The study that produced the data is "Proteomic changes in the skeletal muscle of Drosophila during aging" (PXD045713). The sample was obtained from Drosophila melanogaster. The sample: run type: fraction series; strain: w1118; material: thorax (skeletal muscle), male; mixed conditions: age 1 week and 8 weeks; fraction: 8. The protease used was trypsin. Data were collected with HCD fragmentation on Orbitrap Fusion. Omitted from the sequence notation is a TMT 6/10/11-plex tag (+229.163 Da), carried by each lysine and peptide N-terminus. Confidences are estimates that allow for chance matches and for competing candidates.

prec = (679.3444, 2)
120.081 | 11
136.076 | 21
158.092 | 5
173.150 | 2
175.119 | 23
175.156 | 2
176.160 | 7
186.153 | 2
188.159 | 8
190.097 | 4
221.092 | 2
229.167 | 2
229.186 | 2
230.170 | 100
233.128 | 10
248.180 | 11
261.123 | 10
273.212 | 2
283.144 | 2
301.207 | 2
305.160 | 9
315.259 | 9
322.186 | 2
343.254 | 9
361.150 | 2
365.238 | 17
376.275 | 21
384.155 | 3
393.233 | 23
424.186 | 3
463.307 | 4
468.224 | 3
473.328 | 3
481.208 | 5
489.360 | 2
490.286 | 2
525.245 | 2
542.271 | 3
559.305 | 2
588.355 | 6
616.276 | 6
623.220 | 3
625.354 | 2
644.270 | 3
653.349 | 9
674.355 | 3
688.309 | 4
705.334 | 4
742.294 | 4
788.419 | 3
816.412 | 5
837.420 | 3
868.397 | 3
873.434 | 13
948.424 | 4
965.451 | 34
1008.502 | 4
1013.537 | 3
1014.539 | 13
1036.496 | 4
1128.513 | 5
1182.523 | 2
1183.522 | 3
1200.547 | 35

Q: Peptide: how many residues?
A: It has 8 residues.

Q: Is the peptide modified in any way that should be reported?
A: Modifications to report: none.

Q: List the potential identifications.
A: YPYYGYFR
Probability: 0.99

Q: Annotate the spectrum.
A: immonium F (120.08), immonium Y (136.08), y_1-NH3 (158.09), y_1 (175.12), tag ion (230.17), y_2-NH3 (305.16), y_2 (322.19), a_1 (365.24), int(YYG) (384.16), b_1 (393.23), int(PYY) (424.19), y_3-NH3 (468.22), int(PYYG) (481.21), b_2 (490.29), y_4-NH3 (525.25), y_4 (542.27), a_3 (625.35), int(PYYGY) (644.27), b_3 (653.35), y_5-NH3 (688.31), y_5 (705.33), a_4 (788.42), b_4 (816.41), y_6 (868.40), b_5 (873.43), y_7-NH3 (948.42), y_7 (965.45), a_6 (1008.50), b_6 (1036.50)

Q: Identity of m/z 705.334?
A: The peak at m/z 705.334 belongs to y_5, i.e. the last 5 residues (YGYFR), charge 1+.

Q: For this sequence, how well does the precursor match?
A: Calculated m/z: 679.3426; error: +2.7 ppm.